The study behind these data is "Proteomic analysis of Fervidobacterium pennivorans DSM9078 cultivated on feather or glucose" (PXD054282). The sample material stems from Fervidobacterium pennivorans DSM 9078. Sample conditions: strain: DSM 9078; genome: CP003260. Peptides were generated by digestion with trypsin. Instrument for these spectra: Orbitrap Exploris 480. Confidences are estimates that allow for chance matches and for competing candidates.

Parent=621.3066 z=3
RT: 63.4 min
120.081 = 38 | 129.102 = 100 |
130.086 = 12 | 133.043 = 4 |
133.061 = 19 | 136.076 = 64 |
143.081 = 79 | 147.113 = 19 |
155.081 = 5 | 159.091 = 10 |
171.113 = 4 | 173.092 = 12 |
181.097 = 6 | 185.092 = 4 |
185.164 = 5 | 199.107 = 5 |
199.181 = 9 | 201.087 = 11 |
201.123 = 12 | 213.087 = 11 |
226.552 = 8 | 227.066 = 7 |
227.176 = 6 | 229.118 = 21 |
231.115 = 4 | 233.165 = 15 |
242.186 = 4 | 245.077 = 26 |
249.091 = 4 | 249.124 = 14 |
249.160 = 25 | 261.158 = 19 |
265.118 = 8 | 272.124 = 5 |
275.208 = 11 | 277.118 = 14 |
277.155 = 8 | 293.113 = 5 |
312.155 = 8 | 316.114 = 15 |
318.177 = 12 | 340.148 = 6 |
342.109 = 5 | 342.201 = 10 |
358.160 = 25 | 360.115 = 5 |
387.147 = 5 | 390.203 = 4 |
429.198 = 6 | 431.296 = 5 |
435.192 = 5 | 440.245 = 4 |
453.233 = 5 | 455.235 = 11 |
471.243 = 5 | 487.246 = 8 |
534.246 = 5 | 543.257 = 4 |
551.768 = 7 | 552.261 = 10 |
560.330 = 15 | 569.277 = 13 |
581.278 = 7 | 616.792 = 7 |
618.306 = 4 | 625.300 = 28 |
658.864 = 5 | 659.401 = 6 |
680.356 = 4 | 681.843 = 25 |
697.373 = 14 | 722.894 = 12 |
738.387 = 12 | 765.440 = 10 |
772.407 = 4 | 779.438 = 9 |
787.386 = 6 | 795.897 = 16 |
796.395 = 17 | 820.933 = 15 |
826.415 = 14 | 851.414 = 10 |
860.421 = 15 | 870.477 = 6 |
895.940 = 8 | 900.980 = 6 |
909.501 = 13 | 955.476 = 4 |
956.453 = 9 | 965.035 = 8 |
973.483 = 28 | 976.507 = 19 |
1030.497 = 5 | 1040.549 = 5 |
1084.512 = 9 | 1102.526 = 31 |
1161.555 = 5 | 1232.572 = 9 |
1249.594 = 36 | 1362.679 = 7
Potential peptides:
#1 AAEDLLFEFEKNHGNK 99%
Calculated monoisotopic mass: 1860.9006 Da
Precursor error: -1.4 ppm
Bonds covered: 15 of 15
From protein: WxcM-like protein,NAD dependent epimerase/dehydratase family protein (Ferpe_0105, H9U9S4)
Protein positions: 109-124
Taxon: Fervidobacterium pennivorans
Observed mass: 1860.898 Da
Order taken from the database: none
Annotated peaks: y1+ at 147.113, y2+ at 261.158, y3+ at 318.177, y4+ at 455.235, y5+ at 569.277, y6+ at 697.373, y7+ at 826.415, y8+ at 973.483, y8++ at 487.246, y9+ at 1102.526, y9++ at 551.768, y10+ at 1249.594, y10++ at 625.300, y11+ at 1362.679, y11++ at 681.843, y12++ at 738.387, y13++ at 795.897, y14++ at 860.421, y15++ at 895.940, b2+ at 143.081, b3+ at 272.124, b4+ at 387.147, y1-H2O+ at 129.102, y1-NH3+ at 130.086, y8-H2O+ at 955.476, y8-NH3+ at 956.453, y9-H2O+ at 1084.512, y9-NH3++ at 543.257, y10-NH3+ at 1232.572, y10-NH3++ at 616.792, y13-NH3++ at 787.386, y14-H2O++ at 851.414, AE-CO internal at 173.092, LL-CO internal at 199.181, AE internal at 201.087, DL-CO internal at 201.123, ED-H2O internal at 227.066, LL internal at 227.176, DL internal at 229.118, ED internal at 245.077, FE-CO internal at 249.124, FE internal at 277.118, AED internal at 316.114, EDL-H2O internal at 340.148, DLL internal at 342.201, EDL internal at 358.160, LFE internal at 390.203, AEDL internal at 429.198, EDLL internal at 471.243, imm(F) at 120.081, y13++ iso1 at 796.395